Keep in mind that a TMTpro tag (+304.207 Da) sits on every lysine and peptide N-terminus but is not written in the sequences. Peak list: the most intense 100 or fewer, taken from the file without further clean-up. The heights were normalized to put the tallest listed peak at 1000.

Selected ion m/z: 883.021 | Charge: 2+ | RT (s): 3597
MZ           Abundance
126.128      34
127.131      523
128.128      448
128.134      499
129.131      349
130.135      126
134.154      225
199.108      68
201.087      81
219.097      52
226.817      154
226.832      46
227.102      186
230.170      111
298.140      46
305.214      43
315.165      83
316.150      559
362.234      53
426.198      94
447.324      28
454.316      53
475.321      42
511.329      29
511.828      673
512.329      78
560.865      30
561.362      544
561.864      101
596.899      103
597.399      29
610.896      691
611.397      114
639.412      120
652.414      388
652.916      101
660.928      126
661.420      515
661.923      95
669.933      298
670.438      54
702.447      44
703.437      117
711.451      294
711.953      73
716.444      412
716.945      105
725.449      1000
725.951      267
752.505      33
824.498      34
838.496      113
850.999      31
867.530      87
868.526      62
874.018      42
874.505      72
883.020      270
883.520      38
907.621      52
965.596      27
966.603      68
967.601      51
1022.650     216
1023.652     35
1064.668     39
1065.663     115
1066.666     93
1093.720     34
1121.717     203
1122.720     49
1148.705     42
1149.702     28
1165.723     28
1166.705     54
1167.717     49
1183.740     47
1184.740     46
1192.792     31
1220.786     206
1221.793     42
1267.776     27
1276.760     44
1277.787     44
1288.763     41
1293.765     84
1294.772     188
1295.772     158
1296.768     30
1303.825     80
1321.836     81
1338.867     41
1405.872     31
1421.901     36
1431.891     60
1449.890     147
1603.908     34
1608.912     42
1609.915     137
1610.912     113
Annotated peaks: y2 +Q[Deamidated]A at 219.097 | y3 +P at 316.150 | b1 +G at 362.234 | b2 +I at 475.321 | b3 +K at 907.621 | b4 +D at 1022.650 | b5 +V at 1121.717 | b5^2 at 561.362 | b6 +V at 1220.786 | b6^2 at 610.896 | b7 +T at 1321.836 | b7^2 at 661.420 | b8 +Q at 1449.890 | b8^2 at 725.449 | b10^2 +PQ[Deamidated] at 838.496 | y2-H2O at 201.087 | y3-H2O at 298.140 | y4-H2O at 426.198 | b7-H2O at 1303.825 | b7-H2O^2 at 652.414 | b8-H2O at 1431.891 | b8-H2O^2 at 716.444 | a2 at 447.324 | a5 at 1093.720 | a6 at 1192.792 | a8 at 1421.901 | p-H2O^2 at 874.018 | p-NH3^2 at 874.505 | p^2 at 883.020 | internal PQ[Deamidated]-CO at 199.108 | internal PQ[Deamidated] at 227.102 | cleaved tag at 305.214 | tag reporter at 126.128 | tag reporter at 127.131 | tag reporter at 128.128 | tag reporter at 128.134 | tag reporter at 129.131 | tag reporter at 130.135 | tag reporter at 134.154 | b5^2+i at 561.864 | b6^2+i at 611.397 | b7-H2O^2+i at 652.916 | b7^2+i at 661.923 | b8-H2O^2+i at 716.945 | b8^2+i at 725.951 | p^2+i at 883.520 | b4+i at 1023.652 | b5+i at 1122.720 | b6+i at 1221.793
Plausible peptides:
- GIKDVVTQPQ[Deamidated]A - firm, 99%
PTMs: deamidation on Q10; Calculated mass: 1764.0278 Da; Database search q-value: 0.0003; Measured neutral mass: 1764.027 Da; Order taken from the database: none

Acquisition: The digesting enzyme was trypsin. What were the spectra measured on? Orbitrap Fusion Lumos.